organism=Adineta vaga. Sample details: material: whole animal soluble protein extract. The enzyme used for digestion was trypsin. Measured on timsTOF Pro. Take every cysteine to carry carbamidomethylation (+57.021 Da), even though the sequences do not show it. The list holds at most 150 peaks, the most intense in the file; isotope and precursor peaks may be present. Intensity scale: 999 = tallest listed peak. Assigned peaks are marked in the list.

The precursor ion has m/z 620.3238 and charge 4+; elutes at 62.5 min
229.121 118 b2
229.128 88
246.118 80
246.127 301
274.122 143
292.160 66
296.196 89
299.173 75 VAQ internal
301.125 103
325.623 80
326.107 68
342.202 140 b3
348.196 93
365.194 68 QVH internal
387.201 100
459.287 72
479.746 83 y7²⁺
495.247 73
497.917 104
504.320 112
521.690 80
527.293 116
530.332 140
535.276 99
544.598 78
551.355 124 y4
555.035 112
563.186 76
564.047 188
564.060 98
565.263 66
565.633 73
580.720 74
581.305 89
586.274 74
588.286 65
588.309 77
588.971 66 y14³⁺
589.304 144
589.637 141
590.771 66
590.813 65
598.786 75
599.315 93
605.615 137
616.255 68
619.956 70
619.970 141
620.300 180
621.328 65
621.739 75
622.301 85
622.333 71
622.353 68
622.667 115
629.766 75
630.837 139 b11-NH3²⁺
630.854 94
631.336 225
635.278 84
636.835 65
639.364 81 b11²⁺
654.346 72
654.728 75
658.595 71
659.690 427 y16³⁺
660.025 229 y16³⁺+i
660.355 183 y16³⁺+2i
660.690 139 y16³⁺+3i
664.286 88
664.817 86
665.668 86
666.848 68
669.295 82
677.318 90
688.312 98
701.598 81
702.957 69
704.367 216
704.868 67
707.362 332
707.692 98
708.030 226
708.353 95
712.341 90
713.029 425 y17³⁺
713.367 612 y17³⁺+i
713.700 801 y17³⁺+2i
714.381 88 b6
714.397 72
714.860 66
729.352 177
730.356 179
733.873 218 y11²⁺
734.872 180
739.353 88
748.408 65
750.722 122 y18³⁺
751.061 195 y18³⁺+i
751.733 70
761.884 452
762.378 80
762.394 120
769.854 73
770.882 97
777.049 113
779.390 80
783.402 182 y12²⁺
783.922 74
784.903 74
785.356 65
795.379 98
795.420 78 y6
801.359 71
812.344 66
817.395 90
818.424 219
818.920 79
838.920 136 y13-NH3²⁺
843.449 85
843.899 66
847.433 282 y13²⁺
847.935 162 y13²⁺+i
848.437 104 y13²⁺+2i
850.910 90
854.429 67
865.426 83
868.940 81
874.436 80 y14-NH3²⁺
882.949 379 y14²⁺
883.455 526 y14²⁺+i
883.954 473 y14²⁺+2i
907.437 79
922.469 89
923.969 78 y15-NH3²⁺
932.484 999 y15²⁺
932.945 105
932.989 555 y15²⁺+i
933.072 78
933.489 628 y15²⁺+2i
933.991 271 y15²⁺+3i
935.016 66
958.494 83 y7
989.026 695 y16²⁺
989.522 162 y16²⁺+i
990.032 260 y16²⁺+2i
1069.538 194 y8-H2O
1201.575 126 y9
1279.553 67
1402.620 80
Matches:
1. DLICIVAQVHKNEYEDLYKK - 99%
Molecular formula: C111H176N28O34S | Intensity explained: 49% | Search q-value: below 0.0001 | Measured neutral mass: 2477.266 Da